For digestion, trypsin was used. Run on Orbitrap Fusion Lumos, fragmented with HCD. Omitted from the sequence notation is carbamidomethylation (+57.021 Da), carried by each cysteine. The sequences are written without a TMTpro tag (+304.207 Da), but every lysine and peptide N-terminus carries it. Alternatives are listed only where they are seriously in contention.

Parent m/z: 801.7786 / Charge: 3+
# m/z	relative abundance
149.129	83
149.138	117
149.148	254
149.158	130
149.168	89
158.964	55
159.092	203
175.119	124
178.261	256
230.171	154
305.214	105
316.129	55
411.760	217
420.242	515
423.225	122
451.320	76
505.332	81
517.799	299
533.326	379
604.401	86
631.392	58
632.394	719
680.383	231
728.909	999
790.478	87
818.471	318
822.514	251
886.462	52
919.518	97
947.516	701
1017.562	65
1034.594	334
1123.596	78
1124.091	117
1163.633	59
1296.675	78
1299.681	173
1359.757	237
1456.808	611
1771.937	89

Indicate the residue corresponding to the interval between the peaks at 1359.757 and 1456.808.
The difference is 97.051, which corresponds to proline (P), residue mass 97.053.

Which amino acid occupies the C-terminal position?
That is arginine (R).

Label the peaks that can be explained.
| m/z | ion |
|---|---|
| 175.119 | y1 |
| 822.514 | y4 |
| 411.760 | y4 2+ |
| 1034.594 | y6 |
| 517.799 | y6 2+ |
| 1163.633 | y7 |
| 1359.757 | y9 |
| 680.383 | y9 2+ |
| 1456.808 | y10 |
| 728.909 | y10 2+ |
| 1771.937 | y12 |
| 886.462 | y12 2+ |
| 420.242 | b1 |
| 533.326 | b2 |
| 632.394 | b3 |
| 818.471 | b4 |
| 947.516 | b5 |
| 1017.562 | y6-NH3 |
| 505.332 | a2 |
| 604.401 | a3 |
| 790.478 | a4 |
| 919.518 | a5 |
| 316.129 | int(WE) |
| 423.225 | int(EPPV) |
| 159.092 | Imm-W |
| 305.214 | intact tag |

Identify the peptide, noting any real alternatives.
DIVWEPPVEPDNTKR
Confidence: firm, 99%

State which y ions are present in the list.
y1, y4, y6, y7, y9, y10 and y12.

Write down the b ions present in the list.
b1, b2, b3, b4 and b5.

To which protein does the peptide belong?
Inter alpha-trypsin inhibitor, heavy chain 4 (Itih4, A6X935), residues 893 to 907.